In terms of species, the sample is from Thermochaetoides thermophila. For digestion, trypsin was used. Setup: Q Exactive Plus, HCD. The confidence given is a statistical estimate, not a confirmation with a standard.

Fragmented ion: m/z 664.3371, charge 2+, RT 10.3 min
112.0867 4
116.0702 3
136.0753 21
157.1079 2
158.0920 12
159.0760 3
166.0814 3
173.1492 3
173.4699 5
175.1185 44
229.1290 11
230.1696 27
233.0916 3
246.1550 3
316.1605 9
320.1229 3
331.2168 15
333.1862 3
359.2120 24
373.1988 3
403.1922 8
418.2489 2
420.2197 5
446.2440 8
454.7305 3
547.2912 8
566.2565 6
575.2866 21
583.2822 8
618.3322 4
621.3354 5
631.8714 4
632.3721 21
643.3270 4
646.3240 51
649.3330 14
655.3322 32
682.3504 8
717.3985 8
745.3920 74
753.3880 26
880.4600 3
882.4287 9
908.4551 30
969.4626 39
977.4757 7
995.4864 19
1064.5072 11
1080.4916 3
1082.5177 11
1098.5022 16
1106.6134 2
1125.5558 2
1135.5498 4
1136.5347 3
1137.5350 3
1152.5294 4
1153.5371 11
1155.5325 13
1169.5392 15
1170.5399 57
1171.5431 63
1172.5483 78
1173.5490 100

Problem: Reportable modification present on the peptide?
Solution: Yes: a TMT 6/10/11-plex tag on the N-terminus.

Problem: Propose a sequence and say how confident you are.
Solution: [TMT6plex]-ESEAVYSSAR
Estimated confidence: 0.99

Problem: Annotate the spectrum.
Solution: [(745.39, "b5"), (646.32, "b4"), (175.12, "y1"), (969.46, "y9"), (655.33, "precursor-H2O^2"), (908.46, "b6"), (230.17, "whole tag"), (753.39, "y7"), (359.21, "b1"), (136.08, "Y immonium"), (575.29, "b3"), (995.49, "b7"), (331.22, "a1"), (158.09, "y1-NH3"), (229.13, "y2-NH3"), (1082.52, "b8"), (1064.51, "b8-H2O"), (882.43, "y8"), (316.16, "y3-NH3"), (717.40, "a5"), (547.29, "a3"), (583.28, "y5"), (446.24, "b2"), (682.35, "y6"), (403.19, "y4-NH3"), (977.48, "b7-H2O"), (566.26, "y5-NH3"), (420.22, "y4"), (1135.55, "b9-H2O"), (618.33, "a4"), (112.09, "R-NH3 immonium"), (333.19, "y3"), (246.16, "y2"), (880.46, "a6"), (159.08, "int(SA)"), (157.11, "y1-H2O"), (418.25, "a2")]

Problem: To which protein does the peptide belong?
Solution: methylcrotonoyl-CoA carboxylase (CTHT_0013320, G0S1E6, Chaetomium thermophilum), residues 562 to 571.

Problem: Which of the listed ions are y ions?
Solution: y1, y2, y3, y4, y5, y6, y7, y8 and y9.